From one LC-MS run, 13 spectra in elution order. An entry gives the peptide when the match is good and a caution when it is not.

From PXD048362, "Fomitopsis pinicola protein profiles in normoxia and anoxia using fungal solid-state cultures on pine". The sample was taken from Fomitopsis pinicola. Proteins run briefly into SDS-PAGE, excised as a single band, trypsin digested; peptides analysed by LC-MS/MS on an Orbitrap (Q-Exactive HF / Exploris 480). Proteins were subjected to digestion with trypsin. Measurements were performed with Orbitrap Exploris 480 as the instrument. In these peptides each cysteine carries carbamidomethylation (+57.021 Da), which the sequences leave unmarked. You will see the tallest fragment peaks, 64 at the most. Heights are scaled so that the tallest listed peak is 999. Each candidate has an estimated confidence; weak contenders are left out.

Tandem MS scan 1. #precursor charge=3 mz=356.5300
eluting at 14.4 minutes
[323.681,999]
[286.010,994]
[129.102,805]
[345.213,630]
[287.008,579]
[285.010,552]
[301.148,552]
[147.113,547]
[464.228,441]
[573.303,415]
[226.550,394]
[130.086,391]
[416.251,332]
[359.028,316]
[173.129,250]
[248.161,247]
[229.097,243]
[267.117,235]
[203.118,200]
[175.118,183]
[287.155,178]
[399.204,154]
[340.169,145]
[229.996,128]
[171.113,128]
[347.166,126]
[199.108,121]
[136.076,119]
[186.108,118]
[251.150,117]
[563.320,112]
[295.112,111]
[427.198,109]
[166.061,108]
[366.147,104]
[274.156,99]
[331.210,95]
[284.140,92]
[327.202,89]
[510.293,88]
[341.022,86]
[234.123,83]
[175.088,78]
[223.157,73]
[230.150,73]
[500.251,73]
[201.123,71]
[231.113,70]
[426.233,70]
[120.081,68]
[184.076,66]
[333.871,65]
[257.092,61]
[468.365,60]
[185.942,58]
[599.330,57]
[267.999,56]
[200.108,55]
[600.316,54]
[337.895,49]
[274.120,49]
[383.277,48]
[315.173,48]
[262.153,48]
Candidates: no peptide assigned

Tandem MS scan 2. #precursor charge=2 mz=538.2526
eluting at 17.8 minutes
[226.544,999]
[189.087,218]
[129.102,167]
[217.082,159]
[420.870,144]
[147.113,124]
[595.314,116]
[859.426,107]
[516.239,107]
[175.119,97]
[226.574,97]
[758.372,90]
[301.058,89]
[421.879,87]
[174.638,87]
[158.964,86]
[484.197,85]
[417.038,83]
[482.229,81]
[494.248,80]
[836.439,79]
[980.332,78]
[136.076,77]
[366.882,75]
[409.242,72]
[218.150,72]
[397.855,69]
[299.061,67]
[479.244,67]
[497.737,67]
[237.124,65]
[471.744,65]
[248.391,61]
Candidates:
  SETYIM[Oxidation]STK | secure
Molecular formula: C45H74N10O18S | Explained intensity: 28% | Protein: FAD/NAD-binding domain-containing protein (FOMPIDRAFT_129535, S8DSZ9)
Peak labels:
ion	m/z
y1	147.11
y4	482.23
y5	595.31
y6	758.37
y7	859.43
b2	217.08
y1-H2O	129.10
a2	189.09
imm. Y	136.08

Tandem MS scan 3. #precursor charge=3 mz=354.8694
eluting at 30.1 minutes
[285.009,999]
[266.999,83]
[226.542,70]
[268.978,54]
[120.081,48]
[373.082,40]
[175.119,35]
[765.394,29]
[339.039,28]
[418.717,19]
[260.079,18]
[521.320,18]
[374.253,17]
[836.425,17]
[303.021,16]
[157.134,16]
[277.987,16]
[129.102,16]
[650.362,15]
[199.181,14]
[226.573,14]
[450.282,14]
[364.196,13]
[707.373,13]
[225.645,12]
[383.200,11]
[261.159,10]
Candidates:
  LLADEFAKR | probable
Molecular formula: C48H79N13O14 | Explained intensity: 14% | Protein: Dienelactone hydrolase domain-containing protein (FOMPIDRAFT_1023341, S8E8A5)
Peak labels:
ion	m/z
y1	175.12
y3	374.25
y4	521.32
y5	650.36
y6	765.39
y6++	383.20
y7	836.43
y7++	418.72
a2	199.18
imm. F	120.08

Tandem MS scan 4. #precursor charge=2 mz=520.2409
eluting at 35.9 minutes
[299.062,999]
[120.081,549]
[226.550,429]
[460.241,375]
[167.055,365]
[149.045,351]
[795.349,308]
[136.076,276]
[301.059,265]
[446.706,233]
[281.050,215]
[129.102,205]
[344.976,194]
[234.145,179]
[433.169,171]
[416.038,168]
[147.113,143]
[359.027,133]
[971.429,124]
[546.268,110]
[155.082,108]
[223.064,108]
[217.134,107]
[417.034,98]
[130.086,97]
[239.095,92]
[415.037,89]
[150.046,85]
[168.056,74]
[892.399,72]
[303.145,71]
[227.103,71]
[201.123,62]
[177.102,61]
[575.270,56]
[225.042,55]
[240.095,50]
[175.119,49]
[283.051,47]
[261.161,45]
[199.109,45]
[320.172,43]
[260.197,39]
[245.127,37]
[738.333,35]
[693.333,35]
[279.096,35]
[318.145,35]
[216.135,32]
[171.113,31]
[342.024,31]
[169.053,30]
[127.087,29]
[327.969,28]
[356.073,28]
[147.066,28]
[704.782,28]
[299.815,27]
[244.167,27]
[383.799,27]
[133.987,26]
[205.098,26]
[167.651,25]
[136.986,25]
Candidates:
  FPGYDPESK | secure
Molecular formula: C48H66N10O16 | Explained intensity: 36% | Protein: Large ribosomal subunit protein uL18 C-terminal eukaryotes domain-containing protein (FOMPIDRAFT_1022326, S8EHU1)
Peak labels:
ion	m/z
y1	147.11
y2	234.15
y4	460.24
y5	575.27
y6	738.33
y7	795.35
y8	892.40
y8++	446.71
b2	245.13
y1-H2O	129.10
y1-NH3	130.09
y2-H2O	216.14
a2	217.13
internal-PGY	318.15
internal-PGYD	433.17
imm. F	120.08
imm. Y	136.08

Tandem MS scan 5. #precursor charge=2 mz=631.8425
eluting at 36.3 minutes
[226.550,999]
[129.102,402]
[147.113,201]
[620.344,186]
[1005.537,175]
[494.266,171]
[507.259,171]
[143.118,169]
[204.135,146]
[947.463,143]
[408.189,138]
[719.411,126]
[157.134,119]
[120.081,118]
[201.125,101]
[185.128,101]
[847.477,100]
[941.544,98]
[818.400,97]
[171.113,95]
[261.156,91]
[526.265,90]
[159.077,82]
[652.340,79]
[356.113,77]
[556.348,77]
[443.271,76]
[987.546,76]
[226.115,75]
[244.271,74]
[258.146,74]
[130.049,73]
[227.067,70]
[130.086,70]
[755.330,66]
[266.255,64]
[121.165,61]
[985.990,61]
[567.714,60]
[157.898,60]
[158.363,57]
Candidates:
  SGLGTGAVIVM[Oxidation]NK | secure
Molecular formula: C53H95N15O18S | Explained intensity: 40%
Peak labels:
ion	m/z
y1	147.11
y2	261.16
y3	408.19
y4	507.26
y5	620.34
y6	719.41
y8	847.48
y10	1005.54
b3	258.15
y1-H2O	129.10
y1-NH3	130.09
y5-CH4SO	556.35
y10-CH4SO	941.54
y10-H2O++	494.27
b7-H2O	526.27

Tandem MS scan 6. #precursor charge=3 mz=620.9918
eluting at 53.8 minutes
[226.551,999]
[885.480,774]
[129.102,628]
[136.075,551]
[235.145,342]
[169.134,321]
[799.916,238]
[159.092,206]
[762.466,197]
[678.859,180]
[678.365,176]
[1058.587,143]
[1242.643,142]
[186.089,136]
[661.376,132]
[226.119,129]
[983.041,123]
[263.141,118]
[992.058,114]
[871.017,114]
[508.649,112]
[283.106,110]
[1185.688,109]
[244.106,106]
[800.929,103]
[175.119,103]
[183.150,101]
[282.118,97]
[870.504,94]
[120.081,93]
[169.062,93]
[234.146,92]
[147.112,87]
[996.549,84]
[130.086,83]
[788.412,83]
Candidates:
  VYGWIGGDKPSAVVEGAR | probable
Molecular formula: C84H129N23O25 | Explained intensity: 37% | Protein: Mandelate racemase/muconate lactonizing enzyme C-terminal domain-containing protein (FOMPIDRAFT_156081, S8EAV9)
Peak labels:
ion	m/z
y1	175.12
y9	885.48
y13	1242.64
y14++	678.37
y16++	799.92
b2	263.14
y10-NH3	996.55
a2	235.15
imm. Y	136.08
imm. W	159.09

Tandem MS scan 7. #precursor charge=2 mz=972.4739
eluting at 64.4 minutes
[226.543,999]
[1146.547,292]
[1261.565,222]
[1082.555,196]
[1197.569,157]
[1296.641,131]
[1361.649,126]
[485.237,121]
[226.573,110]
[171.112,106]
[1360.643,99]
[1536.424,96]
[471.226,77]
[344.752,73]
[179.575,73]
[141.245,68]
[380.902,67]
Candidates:
  LGGQEVVDPDELM[Oxidation]AEAVR | probable
Molecular formula: C81H134N22O31S | Explained intensity: 48% | Protein: beta-glucosidase (FOMPIDRAFT_80649, S8DU32)
Peak labels:
ion	m/z
y10	1146.55
y11	1261.57
y12	1360.64
b2	171.11
b5	485.24
y10-CH4SO	1082.56
y11-CH4SO	1197.57
y12-CH4SO	1296.64
y12 13C	1361.65

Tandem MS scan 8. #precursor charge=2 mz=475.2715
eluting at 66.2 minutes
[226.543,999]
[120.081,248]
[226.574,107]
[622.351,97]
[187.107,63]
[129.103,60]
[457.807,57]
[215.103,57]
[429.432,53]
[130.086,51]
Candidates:
  VDIFSGLAK | probable
Molecular formula: C44H72N10O13 | Explained intensity: 32% | Protein: Cytochrome P450 (FOMPIDRAFT_1163803, S8E8C6)
Peak labels:
ion	m/z
y6	622.35
b2	215.10
y1-H2O	129.10
y1-NH3	130.09
a2	187.11
imm. F	120.08

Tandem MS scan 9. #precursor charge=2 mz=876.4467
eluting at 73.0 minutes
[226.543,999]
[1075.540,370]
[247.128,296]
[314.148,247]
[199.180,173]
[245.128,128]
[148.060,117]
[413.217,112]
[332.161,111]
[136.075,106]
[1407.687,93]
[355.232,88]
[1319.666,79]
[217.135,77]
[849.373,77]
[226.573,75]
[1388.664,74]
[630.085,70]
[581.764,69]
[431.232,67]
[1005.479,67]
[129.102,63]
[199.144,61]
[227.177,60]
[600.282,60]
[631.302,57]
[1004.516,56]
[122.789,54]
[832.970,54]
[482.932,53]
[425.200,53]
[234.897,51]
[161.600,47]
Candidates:
  LLQEDGKGYAPFSVVE | probable
Molecular formula: C80H122N18O26 | Explained intensity: 38% | Protein: amidase (FOMPIDRAFT_1135903, S8F3P8)
Peak labels:
ion	m/z
y1	148.06
y2	247.13
b2	227.18
b3	355.23
b9	1004.52
b10	1075.54
b12	1319.67
b13-H2O	1388.66
a2	199.18
internal-YAP	332.16
internal-PFSV	431.23
imm. Y	136.08

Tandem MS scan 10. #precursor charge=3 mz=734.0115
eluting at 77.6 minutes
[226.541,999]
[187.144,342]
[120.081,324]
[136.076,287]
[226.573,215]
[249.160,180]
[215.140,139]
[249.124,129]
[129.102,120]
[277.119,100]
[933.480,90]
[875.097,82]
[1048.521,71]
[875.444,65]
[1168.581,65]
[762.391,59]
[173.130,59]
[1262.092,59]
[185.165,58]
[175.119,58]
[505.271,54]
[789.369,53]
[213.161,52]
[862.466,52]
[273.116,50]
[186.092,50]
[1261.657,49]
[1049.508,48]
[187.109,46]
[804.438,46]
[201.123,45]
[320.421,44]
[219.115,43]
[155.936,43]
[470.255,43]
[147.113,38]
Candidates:
  FEFAQTDEEAVELWDSRK | probable
Molecular formula: C98H142N24O34 | Explained intensity: 22% | Protein: D-lactate dehydrogenase (cytochrome) (FOMPIDRAFT_134292, S8ESF5)
Peak labels:
ion	m/z
y1	147.11
y4	505.27
y6	804.44
y7	933.48
y13++	789.37
b2	277.12
y1-H2O	129.10
a2	249.12
imm. F	120.08

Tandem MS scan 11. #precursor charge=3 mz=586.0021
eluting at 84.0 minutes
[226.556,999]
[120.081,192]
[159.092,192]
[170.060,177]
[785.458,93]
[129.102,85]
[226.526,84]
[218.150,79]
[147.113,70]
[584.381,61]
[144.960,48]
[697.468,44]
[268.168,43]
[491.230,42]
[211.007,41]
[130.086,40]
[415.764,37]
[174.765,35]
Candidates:
  WGVNRLEGFLGPLVAK | probable
Molecular formula: C83H130N22O20 | Explained intensity: 38% | Protein: Delta-aminolevulinic acid dehydratase (FOMPIDRAFT_1153232, S8F668)
Peak labels:
ion	m/z
y1	147.11
y2	218.15
y6	584.38
y7	697.47
y15++	785.46
y1-H2O	129.10
y1-NH3	130.09
internal-LGP	268.17
imm. F	120.08
imm. W	159.09

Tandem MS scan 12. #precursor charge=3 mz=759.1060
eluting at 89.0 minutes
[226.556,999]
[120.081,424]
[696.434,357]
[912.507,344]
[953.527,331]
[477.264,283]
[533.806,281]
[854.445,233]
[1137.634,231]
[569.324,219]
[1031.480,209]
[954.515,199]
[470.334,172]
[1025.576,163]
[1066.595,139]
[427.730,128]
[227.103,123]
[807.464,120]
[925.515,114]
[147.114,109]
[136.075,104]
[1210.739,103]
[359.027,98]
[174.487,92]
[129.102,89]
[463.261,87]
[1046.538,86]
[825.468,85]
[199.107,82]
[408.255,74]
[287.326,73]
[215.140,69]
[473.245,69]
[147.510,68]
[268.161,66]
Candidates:
  VRPQSSAAGVLALLSEPEPLLK | probable
Molecular formula: C102H175N27O31 | Explained intensity: 61% | Protein: 26S proteasome regulatory subunit RPN2 (FOMPIDRAFT_87589, S8EID3)
Peak labels:
ion	m/z
y1	147.11
y4	470.33
y6	696.43
y7	825.47
y8	912.51
y9	1025.58
b9	854.45
b9++	427.73
b10	953.53
b10++	477.26
b11	1066.60
b11++	533.81
b12	1137.63
b12++	569.32
y1-H2O	129.10
y7-H2O	807.46
b2-NH3++	120.08
internal-EP-CO	199.11
internal-EP	227.10

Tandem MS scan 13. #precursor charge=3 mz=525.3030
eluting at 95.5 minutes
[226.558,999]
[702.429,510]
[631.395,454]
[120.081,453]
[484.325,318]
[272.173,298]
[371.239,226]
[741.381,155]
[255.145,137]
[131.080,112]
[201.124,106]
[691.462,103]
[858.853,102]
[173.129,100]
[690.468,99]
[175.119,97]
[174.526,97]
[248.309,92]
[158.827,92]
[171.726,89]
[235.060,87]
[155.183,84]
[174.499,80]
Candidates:
  LSASSIEAIAFIVPR | secure
Molecular formula: C72H120N18O21 | Explained intensity: 58%
Peak labels:
ion	m/z
y1	175.12
y2	272.17
y3	371.24
y4	484.33
y5	631.40
y6	702.43
b2	201.12
y2-NH3	255.15
b8-H2O	741.38
a2	173.13
imm. F	120.08